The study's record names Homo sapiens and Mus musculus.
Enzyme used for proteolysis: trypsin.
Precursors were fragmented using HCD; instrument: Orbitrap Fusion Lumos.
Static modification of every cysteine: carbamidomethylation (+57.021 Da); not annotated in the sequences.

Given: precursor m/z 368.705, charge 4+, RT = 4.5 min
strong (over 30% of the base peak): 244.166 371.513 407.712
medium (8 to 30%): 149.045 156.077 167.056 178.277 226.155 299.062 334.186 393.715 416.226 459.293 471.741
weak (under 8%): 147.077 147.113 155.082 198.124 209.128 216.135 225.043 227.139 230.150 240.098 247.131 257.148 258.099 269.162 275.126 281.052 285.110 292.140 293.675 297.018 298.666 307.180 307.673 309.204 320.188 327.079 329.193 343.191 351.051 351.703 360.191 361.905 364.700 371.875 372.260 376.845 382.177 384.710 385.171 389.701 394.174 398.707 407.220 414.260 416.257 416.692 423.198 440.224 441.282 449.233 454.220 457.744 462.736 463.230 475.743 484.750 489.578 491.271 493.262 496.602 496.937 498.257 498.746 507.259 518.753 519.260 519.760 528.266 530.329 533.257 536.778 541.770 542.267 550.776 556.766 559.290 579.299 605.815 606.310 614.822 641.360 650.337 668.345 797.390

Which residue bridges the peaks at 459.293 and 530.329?
The spacing of 71.036 matches alanine (A), whose residue mass is 71.037.

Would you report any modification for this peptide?
Negative.

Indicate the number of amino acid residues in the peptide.
13 amino acid residues.

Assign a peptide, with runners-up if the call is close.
{"EARRTAEQASKPK": 0.99}

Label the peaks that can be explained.
y(1) = 147.11 | y(2)-H2O = 226.16 | y(2)-NH3 = 227.14 | y(4) 2+ = 230.15 | y(2) = 244.17 | b(4) 2+ = 257.15 | b(5)-H2O 2+ = 298.67 | b(5) 2+ = 307.67 | a(3) = 329.19 | b(6)-H2O 2+ = 334.19 | b(6) 2+ = 343.19 | y(3) = 372.26 | b(7)-H2O 2+ = 398.71 | b(7) 2+ = 407.71 | internal-RRT = 414.26 | y(4)-H2O = 441.28 | y(4) = 459.29 | b(8)-H2O 2+ = 462.74 | b(8)-NH3 2+ = 463.23 | b(8) 2+ = 471.74 | precursor 3+ = 491.27 | b(9)-H2O 2+ = 498.26 | b(9)-NH3 2+ = 498.75 | b(9) 2+ = 507.26 | y(5) = 530.33 | b(10)-H2O 2+ = 541.77 | b(10)-NH3 2+ = 542.27 | b(10) 2+ = 550.78 | b(11)-H2O 2+ = 605.82 | b(11)-NH3 2+ = 606.31 | b(11) 2+ = 614.82 | y(6)-NH3 = 641.36 | b(6)-NH3 = 668.35 | b(7)-NH3 = 797.39

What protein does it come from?
Zinc finger C3H1 domain-containing protein (ZFC3H1, O60293, Homo sapiens), residues 740 to 752; it is shared, with other genes numbering 1.